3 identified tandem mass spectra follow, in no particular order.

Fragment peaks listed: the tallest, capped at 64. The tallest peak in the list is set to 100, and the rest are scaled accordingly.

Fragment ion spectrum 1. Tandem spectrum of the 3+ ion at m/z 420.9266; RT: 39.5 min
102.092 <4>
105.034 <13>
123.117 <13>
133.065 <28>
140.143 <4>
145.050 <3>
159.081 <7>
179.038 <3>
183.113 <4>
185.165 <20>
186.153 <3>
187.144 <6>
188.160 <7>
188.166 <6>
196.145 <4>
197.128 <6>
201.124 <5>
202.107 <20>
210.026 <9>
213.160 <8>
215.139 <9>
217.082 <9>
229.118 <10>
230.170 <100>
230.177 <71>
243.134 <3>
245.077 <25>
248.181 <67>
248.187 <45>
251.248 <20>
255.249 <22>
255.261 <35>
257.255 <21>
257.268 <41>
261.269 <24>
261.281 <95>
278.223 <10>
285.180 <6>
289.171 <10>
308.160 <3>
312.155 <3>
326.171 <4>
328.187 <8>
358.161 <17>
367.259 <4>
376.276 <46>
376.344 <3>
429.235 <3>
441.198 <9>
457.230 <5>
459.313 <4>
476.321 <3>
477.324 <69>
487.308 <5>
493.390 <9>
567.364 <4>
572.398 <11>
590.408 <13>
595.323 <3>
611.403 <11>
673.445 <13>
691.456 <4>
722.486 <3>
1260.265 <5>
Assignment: VLDELTLTK[TMT6plex]
Assignment confidence: 99%
Explained peaks:
| m/z | ion |
|---|---|
| 185.165 | a2 |
| 213.160 | b2 |
| 230.170 | whole tag |
| 328.187 | b3 |
| 376.276 | y1 |
| 429.235 | a4 |
| 457.230 | b4 |
| 459.313 | y2-H2O |
| 477.324 | y2 |
| 572.398 | y3-H2O |
| 590.408 | y3 |
| 673.445 | y4-H2O |
| 691.456 | y4 |

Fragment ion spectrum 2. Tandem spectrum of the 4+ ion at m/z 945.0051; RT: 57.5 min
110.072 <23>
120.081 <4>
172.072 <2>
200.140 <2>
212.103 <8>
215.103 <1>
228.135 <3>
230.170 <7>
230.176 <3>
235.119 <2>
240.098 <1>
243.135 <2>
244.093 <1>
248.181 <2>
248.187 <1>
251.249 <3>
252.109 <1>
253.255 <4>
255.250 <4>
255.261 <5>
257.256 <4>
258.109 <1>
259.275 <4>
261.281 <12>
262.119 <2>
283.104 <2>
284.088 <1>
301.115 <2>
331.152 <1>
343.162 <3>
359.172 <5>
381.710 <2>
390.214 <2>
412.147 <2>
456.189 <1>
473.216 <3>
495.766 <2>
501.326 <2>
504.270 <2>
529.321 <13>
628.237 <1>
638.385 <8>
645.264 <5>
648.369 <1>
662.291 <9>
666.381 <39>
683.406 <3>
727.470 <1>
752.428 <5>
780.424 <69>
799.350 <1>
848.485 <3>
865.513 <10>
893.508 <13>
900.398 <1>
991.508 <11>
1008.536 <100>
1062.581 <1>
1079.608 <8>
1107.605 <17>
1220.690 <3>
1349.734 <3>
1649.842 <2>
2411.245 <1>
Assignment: [TMT6plex]-LGEHNIDVLEGNEQFINAAK[TMT6plex]IITHPNFNGN
Assignment confidence: 90%
Explained peaks:
| m/z | ion |
|---|---|
| 110.072 | immonium H |
| 120.081 | immonium F |
| 172.072 | y2-H2O |
| 200.140 | int(NI-CO) |
| 212.103 | int(PN) |
| 215.103 | int(DV) |
| 228.135 | int(NI) |
| 230.170 | whole tag |
| 235.119 | int(HP) |
| 240.098 | int(EQ-H2O) |
| 243.135 | int(LE) |
| 244.093 | int(NE) |
| 252.109 | int(HN) |
| 258.109 | int(EQ) |
| 262.119 | int(NF) |
| 283.104 | int(EGN-H2O) |
| 301.115 | int(EGN) |
| 343.162 | int(NID) |
| 359.172 | int(PNF) |
| 381.710 | b5-H2O++ |
| 473.216 | int(PNFN) |
| 495.766 | b7-H2O++ |
| 501.326 | a3 |
| 529.321 | b3 |
| 638.385 | a4 |
| 645.264 | y6-NH3 |
| 648.369 | b4-H2O |
| 662.291 | y6 |
| 666.381 | b4 |
| 752.428 | a5 |
| 780.424 | b5 |
| 799.350 | y7 |
| 865.513 | a6 |
| 893.508 | b6 |
| 900.398 | y8 |
| 991.508 | b7-NH3 |
| 1008.536 | b7 |
| 1079.608 | a8 |
| 1107.605 | b8 |
| 1220.690 | b9 |
| 1349.734 | b10 |
| 1649.842 | b13 |
| 2411.245 | y20-NH3 |

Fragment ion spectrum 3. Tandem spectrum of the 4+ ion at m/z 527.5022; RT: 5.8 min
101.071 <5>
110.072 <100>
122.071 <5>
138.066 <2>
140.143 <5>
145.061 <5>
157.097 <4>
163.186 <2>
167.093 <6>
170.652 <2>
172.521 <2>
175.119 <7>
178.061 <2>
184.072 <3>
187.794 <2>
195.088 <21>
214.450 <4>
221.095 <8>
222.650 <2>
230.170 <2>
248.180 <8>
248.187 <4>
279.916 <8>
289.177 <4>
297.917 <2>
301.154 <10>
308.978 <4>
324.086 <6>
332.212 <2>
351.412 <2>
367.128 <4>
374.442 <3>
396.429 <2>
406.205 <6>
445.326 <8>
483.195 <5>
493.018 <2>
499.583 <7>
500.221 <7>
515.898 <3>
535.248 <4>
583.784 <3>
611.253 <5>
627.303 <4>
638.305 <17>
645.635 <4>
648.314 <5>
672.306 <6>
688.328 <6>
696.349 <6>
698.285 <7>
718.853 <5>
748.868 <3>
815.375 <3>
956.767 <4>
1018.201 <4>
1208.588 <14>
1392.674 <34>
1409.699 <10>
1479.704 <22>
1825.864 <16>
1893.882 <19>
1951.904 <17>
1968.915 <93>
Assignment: HGSGSGQSPSPSRGRHESGSR
Assignment confidence: 90%
Explained peaks:
| m/z | ion |
|---|---|
| 101.071 | immonium Q |
| 110.072 | immonium H |
| 145.061 | int(GS) |
| 167.093 | a2 |
| 175.119 | y1 |
| 195.088 | b2 |
| 406.205 | y4 |
| 483.195 | b6 |
| 499.583 | y14+++ |
| 535.248 | y5 |
| 611.253 | b7 |
| 638.305 | y19+++ |
| 648.314 | y12-NH3++ |
| 672.306 | y6 |
| 696.349 | y13-H2O++ |
| 698.285 | b8 |
| 748.868 | y14++ |
| 1208.588 | y11-NH3 |
| 1392.674 | y13-NH3 |
| 1409.699 | y13 |
| 1479.704 | y14-NH3 |
| 1825.864 | y18 |
| 1951.904 | y20-H2O |

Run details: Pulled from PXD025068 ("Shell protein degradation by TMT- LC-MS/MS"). This one is from Spondylus gaederopus. The study examines how mineral-bound (intracrystalline) proteins from the Spondylus gaederopus mollusc shell degrade. Shell powder was artificially aged by heating at 110 °C for 0 to 240 h. The time points were labelled with TMT 11-plex and pooled into one run to follow degradation and find peptide bonds prone to hydrolysis. Cleaved with trypsin. These spectra were measured on Q Exactive HF.